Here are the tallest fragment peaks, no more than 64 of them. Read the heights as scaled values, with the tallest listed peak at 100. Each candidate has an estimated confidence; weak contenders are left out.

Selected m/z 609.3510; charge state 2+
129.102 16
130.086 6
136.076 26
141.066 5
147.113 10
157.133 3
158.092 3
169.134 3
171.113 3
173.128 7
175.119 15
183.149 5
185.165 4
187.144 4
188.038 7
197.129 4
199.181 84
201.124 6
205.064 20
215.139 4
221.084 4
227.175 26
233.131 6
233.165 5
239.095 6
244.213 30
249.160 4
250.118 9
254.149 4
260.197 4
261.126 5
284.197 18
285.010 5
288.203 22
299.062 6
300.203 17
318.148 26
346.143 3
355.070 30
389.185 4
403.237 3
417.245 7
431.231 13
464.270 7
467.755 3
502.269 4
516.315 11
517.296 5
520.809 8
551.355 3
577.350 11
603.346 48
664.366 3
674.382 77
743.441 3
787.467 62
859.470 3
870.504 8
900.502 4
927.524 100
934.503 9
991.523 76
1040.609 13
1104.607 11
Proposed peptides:
#1 ILGM[+15.9949]LASVELR (prob. 99%)
Modified residues: oxidation on M4 | Error: +2.1 ppm | Matched intensity: 71% | Cleavages seen: 10 of 10 | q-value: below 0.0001 | Protein's organism: Entamoeba histolytica | Order taken from the database: none
Ion assignments: 158.092 [y1-NH3] | 171.113 [int. LG] | 175.119 [y1] | 199.181 [a2] | 205.064 [int. GM[+15.9949]] | 227.175 [b2] | 233.131 [int. M[+15.9949]L-CO] | 261.126 [int. M[+15.9949]L] | 284.197 [b3] | 288.203 [y2] | 318.148 [int. LGM[+15.9949]] | 389.185 [int. GM[+15.9949]LA] | 403.237 [a4] | 417.245 [y3] | 431.231 [b4] | 467.755 [y8++] | 516.315 [y4] | 551.355 [b6-CH4SO] | 577.350 [precursor-CH4SO++] | 603.346 [y5] | 674.382 [y6] | 787.467 [y7] | 870.504 [y8-CH4SO] | 927.524 [y9-CH4SO] | 934.503 [y8] | 991.523 [y9] | 1040.609 [y10-CH4SO] | 1104.607 [y10]

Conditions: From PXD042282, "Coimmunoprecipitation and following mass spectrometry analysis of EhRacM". This one is from Entamoeba histolytica HM-1:IMSS. The study asks which proteins bind the Rho small GTPase EhRacM, a negative regulator of macropinocytosis in Entamoeba histolytica. HA-tagged EhRacM and an empty HA vector (mock) were expressed in trophozoites, crosslinked, and immunoprecipitated with anti-HA. Three independent co-IP pairs were analysed by shotgun proteomics. Conditions of this sample: strain: HM-1:IMSS; material: trophozoites; genotype: HA-EhRacM overexpression; treatment: DSP crosslinking; medium: BIS medium; extract: anti-HA co-immunoprecipitation eluate. Protease used: trypsin. Acquisition was done on Orbitrap Fusion Lumos.